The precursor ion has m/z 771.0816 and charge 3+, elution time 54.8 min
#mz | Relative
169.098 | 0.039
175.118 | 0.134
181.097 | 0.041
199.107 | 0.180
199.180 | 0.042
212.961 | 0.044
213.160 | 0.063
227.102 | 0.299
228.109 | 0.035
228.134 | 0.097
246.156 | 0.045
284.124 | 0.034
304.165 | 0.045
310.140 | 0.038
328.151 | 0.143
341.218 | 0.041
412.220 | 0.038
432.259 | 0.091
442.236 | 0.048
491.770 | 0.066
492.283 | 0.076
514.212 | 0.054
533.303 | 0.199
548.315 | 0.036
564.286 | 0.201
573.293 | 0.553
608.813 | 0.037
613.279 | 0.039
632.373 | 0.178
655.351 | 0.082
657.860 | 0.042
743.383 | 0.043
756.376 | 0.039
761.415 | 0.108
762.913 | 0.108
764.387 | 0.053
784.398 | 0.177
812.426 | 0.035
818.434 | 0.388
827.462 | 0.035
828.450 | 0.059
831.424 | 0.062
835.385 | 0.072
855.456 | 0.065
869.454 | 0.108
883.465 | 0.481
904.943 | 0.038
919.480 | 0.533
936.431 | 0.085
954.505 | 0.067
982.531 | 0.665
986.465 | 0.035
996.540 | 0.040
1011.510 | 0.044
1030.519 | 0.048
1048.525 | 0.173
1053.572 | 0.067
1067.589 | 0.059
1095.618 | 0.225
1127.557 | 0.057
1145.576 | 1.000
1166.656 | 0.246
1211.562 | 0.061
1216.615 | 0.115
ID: LIQHYEVVLAPETGEVTSVAR
Est. probability: 0.99
Modifications: none | Formula: C103H167N27O33 | Theoretical neutral mass: 2310.2220 Da | Error: +0.4 ppm | Intensity explained: 81% | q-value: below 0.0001 | Source protein: Cytochrome P450 family 27 subfamily A member 1 (CYP27A1, F6QQE8) | Organism: Bos taurus | Observed mass: 2310.223 Da | Residues whose order the peaks leave open: L1-Y5, S18-V19
Marked peaks: int. AP (169.098) | y1 (175.118) | int. PE-CO (199.107) | a2 (199.180) | int. VL (213.160) | int. PE (227.102) | y2 (246.156) | int. PET-H2O (310.140) | int. PET (328.151) | y4 (432.259) | b7++ (442.236) | b8++ (491.770) | int. PETGE (514.212) | y5 (533.303) | b9++ (548.315) | y11-H2O++ (564.286) | y11++ (573.293) | y12++ (608.813) | int. PETGEV (613.279) | y6 (632.373) | b5 (655.351) | y7 (761.415) | b6 (784.398) | y8 (818.434) | b15-H2O++ (831.424) | b7 (883.465) | y9 (919.480) | b8 (982.531) | y10-H2O (1030.519) | y10 (1048.525) | b9 (1095.618) | y11-H2O (1127.557) | y11 (1145.576) | b10 (1166.656) | y12 (1216.615)

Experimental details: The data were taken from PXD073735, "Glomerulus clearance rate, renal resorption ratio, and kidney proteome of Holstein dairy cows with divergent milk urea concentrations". The material is from Bos taurus. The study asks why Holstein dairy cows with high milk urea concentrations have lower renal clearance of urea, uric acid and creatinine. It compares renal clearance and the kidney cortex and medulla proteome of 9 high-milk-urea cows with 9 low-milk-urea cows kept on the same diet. Experimental condition: strain: German Holstein; material: kidney cortex and medulla; medium: total mixed ration, 15% crude protein. The digesting enzyme was trypsin. The instrument used was Q Exactive HF.